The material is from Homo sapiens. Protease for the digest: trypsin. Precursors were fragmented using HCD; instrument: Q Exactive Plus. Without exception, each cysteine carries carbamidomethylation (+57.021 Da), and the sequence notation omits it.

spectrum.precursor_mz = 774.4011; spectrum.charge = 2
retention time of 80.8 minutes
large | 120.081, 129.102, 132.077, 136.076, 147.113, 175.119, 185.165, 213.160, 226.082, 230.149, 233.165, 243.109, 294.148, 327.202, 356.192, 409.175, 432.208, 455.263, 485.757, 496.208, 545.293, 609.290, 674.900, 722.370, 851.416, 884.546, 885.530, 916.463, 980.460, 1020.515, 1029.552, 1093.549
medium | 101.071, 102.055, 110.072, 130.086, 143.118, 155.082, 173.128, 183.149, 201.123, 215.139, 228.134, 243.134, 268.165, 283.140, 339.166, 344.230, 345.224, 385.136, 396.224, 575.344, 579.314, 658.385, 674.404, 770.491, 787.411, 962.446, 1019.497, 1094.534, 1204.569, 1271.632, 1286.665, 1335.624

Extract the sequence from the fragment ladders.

With m/z 774.4011 and charge 2+, the precursor has a neutral mass of 1546.788 Da.

y ladder as read from the C-terminus, with water plus a proton (19.018) as the base:
y1 147.113: +128.095 = K
y2 294.148: +147.035 = M(+15.99)
y3 409.175: +115.027 = D
y4 496.208: +87.033 = S
y5 609.290: +113.082 = L/I
y6 722.370: +113.080 = L/I
y7 851.416: +129.046 = E
y8 980.460: +129.044 = E
y9 1093.549: +113.089 = L/I
From the last y ion to the whole peptide (MH+): 454.25 = residues left unassigned

b-ion ladder, read starting at the N-terminus, from a single proton (1.007):
b2 213.160: +212.153 = a gap, perhaps L/I + V
b3 327.202: +114.042 = N
b4 455.263: +128.061 = Q

Reading, N- to C-terminus: [gap 212.153]NQLEELLSDM[Oxidation]K (unresolved stretches are given as masses). Mass does not tell L from I, so L stands for either.

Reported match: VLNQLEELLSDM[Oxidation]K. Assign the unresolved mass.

Gap 212.153 -> VL (212.152)
The peptide's calculated mass is 1546.791 Da.

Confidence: 99%
Assignments: a2+ (185.17), y4+ (496.21), y2+ (294.15), b2+ (213.16), y8+ (980.46), y8-CH4SO+ (916.46), y9+ (1093.55), y1-H2O+ (129.10), internal-LNQ (356.19), y5+ (609.29), y9-CH4SO+ (1029.55), y4-CH4SO+ (432.21), y1+ (147.11), y7+ (851.42), y3+ (409.18), y5-CH4SO+ (545.29), b3+ (327.20), y2-CH4SO+ (230.15), b4+ (455.26), y6+ (722.37), y1-NH3+ (130.09), immonium Q (101.07), y8-H2O+ (962.45), immonium E (102.06), y10-NH3+ (1204.57)